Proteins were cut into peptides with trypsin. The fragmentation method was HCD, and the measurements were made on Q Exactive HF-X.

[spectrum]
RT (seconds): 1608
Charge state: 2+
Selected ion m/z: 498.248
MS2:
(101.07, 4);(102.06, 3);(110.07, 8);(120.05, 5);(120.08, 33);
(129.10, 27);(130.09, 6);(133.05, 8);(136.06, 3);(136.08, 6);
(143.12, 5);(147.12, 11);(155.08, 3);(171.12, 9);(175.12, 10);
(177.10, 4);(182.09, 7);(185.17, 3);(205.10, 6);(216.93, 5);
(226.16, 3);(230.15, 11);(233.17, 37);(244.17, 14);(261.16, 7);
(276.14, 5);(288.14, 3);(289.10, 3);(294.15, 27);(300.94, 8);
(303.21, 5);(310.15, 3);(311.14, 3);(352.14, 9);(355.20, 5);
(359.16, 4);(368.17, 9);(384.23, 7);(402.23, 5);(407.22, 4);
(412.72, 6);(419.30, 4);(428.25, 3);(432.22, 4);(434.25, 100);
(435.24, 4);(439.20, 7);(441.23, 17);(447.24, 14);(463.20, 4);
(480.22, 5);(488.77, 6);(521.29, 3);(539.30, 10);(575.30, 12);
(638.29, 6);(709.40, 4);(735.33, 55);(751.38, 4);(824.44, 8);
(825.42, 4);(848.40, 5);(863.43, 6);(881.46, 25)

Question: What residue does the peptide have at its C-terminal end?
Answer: R = arginine.

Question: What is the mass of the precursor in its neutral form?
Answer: M = (m/z − 1.00728) × 2 = 994.481 Da.

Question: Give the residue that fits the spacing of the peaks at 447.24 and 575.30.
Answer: Gap: 128.06 | Match: glutamine (Q) | Residue mass: 128.06

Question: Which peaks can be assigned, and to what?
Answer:
175.12	y1+
447.24	y4+
575.30	y5+
735.33	y6+
368.17	y6++
848.40	y7+
261.16	b2+
359.16	y6-H2O++
233.17	a2+
101.07	imm Q
120.08	imm F
133.05	imm C(cam)

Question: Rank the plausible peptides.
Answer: FIC[+57.0215]QSANR, firm, 98%

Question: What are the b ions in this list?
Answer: b2.

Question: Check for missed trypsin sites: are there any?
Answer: None.

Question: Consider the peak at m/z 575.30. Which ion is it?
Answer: The signal at m/z 575.30 corresponds to y5+, namely the last 5 residues (QSANR), charge 1+.